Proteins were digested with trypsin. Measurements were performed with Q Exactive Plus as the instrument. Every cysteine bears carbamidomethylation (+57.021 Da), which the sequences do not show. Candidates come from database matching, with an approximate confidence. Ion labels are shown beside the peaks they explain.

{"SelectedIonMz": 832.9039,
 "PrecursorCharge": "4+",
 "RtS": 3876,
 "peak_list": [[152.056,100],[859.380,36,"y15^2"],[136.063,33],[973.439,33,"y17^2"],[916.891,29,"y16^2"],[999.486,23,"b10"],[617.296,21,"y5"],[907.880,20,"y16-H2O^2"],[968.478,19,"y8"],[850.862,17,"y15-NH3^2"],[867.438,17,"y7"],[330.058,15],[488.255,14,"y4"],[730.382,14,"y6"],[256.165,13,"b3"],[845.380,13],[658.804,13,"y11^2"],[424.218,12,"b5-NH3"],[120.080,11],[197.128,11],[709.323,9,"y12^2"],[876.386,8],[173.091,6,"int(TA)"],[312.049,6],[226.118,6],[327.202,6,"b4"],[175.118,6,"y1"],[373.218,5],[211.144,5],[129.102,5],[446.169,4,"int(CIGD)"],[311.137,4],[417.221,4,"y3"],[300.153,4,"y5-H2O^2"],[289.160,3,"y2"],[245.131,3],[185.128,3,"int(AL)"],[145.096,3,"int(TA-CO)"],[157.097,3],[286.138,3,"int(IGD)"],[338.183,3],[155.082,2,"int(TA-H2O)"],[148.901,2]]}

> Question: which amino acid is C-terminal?
Arginine, written R.

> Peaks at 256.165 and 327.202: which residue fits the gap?
Subtraction gives 71.037, which matches the residue mass of alanine (A) (71.037).

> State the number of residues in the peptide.
Its length is 31 residues.

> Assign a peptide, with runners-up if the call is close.
1) AALANLCIGDVITAIDGENTSNM[Oxidation]THLEAQNR	confident

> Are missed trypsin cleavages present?
Missed sites: 0.

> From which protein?
PDZ and LIM domain protein 1 (PDLIM1, O00151), residues 39 to 69.

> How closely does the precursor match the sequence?
Against the calculated m/z of 832.9029, the error is +1.2 ppm.